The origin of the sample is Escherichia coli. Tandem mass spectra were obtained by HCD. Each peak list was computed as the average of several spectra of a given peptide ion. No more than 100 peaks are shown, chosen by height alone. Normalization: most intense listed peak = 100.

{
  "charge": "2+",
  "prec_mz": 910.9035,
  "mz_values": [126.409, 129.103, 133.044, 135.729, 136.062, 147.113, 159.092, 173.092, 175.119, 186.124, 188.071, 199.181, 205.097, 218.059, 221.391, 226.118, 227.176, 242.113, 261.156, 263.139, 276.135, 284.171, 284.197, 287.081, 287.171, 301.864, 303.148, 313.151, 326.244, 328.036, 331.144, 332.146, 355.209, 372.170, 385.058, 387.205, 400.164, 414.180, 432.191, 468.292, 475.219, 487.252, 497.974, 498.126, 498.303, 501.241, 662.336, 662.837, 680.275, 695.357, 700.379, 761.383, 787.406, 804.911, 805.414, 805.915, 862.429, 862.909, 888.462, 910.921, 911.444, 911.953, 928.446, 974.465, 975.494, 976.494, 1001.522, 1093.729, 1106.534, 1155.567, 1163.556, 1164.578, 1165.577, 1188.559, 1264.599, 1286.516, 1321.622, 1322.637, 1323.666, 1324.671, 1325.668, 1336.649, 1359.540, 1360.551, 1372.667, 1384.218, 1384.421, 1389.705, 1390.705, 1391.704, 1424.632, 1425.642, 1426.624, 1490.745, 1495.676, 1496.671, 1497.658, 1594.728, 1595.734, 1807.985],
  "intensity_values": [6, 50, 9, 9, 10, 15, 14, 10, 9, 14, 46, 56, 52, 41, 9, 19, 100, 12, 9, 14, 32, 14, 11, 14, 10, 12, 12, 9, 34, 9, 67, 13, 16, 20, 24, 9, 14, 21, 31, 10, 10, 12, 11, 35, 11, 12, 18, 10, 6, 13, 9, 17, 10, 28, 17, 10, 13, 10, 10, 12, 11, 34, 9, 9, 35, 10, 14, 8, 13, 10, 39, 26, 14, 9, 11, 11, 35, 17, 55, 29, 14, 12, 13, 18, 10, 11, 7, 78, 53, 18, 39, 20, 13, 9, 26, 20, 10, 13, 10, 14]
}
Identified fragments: y1 +R at 175.119; y4 +NPD at 501.241; y8 at 928.446; y11 +GAV at 1155.567; y13 +PA at 1323.666; y13++ at 662.336; b2 +S[+79.9663]C[+57.0215] at 328.036; b3 +G at 385.058; b3-H3PO4 at 287.081; b4-H3PO4 at 400.164; imm C(cam) at 133.044; y13++ 13C at 662.837; y13 13C at 1324.671; y13 13C2 at 1325.668
ID: S[+79.9663]C[+57.0215]GLPAGAVQAIDNPDR
Reliability: 90%
Could also be: nothing close
Modifications: phosphorylation on S1 and carbamidomethylation on C2; Elemental formula: C71H118N23O29PS; Monoisotopic mass: 1819.7924 Da; Share of listed intensity explained: 12%; Bonds covered: 7 of 16; Source protein: Gamma-glutamyl phosphate reductase (proA, P07004); Order not shown by the fragments: S1-C2, P5-A6, G7-V9, Q10-D13, N14-D16